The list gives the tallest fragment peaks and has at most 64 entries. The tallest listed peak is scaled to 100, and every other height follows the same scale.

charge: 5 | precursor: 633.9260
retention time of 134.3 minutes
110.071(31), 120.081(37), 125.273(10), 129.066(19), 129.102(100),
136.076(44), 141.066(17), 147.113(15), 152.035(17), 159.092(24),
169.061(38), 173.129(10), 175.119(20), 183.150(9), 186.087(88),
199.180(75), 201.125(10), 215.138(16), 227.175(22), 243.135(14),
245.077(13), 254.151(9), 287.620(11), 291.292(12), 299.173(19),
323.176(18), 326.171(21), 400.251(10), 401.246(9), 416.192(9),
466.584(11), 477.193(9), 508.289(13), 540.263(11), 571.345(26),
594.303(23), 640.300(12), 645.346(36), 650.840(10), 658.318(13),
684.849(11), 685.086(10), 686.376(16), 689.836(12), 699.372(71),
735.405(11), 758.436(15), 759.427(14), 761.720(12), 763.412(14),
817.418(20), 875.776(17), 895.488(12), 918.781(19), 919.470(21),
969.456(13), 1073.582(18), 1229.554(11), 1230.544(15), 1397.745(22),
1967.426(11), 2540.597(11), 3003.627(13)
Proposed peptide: GQLIEDVEHTFEEIKPLYEHLHAYVR
Estimated probability: 0.99
Mods: none | Formula: C145H217N37O43 | Matched intensity: 54% | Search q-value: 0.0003 | Protein's organism: Homo sapiens | Observed mass: 3164.594 Da | Stretches of unproven order: G1-Q2, D6-I14, Y18-E19, A23-V25
Fragment annotation:
110.07  imm(H)
120.08  imm(F)
136.08  imm(Y)
169.06  b(2)-NH3
175.12  y(1)
186.09  b(2)
199.18  internal LI-CO
215.14  internal IE-CO
227.18  internal LI
243.14  internal IE
245.08  internal ED
299.17  b(3)
323.18  y(5)++
466.58  y(11)+++
508.29  y(4)
594.30  y(9)++
645.35  y(5)
650.84  y(10)++
699.37  y(11)++
758.44  y(6)
763.41  y(12)++
875.78  y(21)+++
895.49  y(7)
918.78  y(22)+++
1397.75  y(11)

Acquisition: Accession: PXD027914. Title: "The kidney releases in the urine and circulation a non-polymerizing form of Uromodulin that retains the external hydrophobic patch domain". The sample under study is from Homo sapiens. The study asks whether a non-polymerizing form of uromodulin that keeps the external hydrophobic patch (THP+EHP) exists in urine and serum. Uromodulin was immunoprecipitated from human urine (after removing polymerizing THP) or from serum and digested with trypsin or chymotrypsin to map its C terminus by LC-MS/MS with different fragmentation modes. Conditions of this sample: material: urine; method: Orbitrap Exploris 480, FAIMS 3 compensation voltages, 180 min gradient. Enzymatic digestion was performed using trypsin. Peptides were fragmented with HCD.